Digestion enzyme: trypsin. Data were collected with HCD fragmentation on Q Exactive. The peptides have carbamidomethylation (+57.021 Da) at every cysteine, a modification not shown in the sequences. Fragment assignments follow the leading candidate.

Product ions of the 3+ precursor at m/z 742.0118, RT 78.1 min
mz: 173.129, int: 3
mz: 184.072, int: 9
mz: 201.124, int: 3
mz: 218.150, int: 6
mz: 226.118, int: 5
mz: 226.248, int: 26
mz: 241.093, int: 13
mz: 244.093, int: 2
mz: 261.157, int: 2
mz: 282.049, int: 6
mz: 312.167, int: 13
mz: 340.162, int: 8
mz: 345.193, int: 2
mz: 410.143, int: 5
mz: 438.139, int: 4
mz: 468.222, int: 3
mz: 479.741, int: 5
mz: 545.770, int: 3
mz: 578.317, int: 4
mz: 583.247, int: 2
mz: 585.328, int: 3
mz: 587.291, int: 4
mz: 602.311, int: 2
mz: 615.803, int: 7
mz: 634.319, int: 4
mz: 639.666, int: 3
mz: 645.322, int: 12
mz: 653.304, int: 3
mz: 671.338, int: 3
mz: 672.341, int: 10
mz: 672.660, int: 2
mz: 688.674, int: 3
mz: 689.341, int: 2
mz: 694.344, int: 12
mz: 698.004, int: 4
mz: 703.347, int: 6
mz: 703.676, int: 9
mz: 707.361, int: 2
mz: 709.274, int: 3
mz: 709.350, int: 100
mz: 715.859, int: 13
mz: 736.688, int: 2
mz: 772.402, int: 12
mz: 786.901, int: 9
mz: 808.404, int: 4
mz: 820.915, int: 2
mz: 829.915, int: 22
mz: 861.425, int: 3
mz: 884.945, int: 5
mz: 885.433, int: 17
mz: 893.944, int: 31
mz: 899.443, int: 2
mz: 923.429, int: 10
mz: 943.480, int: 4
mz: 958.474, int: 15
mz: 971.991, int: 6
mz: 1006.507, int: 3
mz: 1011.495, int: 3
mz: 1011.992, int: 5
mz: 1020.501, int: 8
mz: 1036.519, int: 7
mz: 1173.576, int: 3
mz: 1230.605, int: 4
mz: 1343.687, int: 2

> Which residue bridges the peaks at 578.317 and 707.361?
The spacing of 129.044 matches glutamate (E), whose residue mass is 129.043.

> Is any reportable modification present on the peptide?
Yes, it carries phosphorylation on S2.

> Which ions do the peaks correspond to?
b2-H3PO4 = 184.072, y2-NH3 = 201.124, y2 = 218.150, b3-H3PO4 = 241.093, internal QD = 244.093, b2 = 282.049, b4-H3PO4 = 340.162, a4 = 410.143, b4 = 438.139, b5-H3PO4 = 468.222, b11-H3PO4++ = 545.770, y6 = 578.317, b6-H3PO4 = 583.247, y11++ = 587.291, b12-H3PO4++ = 602.311, y12++ = 615.803, y13++ = 672.341, y7-H2O = 689.341, y7 = 707.361, p-H3PO4+++ = 709.350, y14++ = 715.859, y15++ = 772.402, y8 = 808.404, y16-H2O++ = 820.915, y16++ = 829.915, y17-H2O++ = 884.945, y17-NH3++ = 885.433, y17++ = 893.944, y9 = 923.429, y18++ = 943.480, y19++ = 971.991, y20-H3PO4++ = 1006.507, y10 = 1036.519, y11 = 1173.576, y12 = 1230.605, y13 = 1343.687

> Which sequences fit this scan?
NS(+79.97)GVQDLSLGHLDTESSSVAK [99%]

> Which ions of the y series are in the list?
y2, y6, y7, y8, y9, y10, y11, y12, y13, y14, y15, y16, y17, y18 and y19.

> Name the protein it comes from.
E3 ubiquitin-protein ligase At1g12760 (At1g12760, Q9LN71), residues 194 to 214; it is shared, with other genes numbering 2.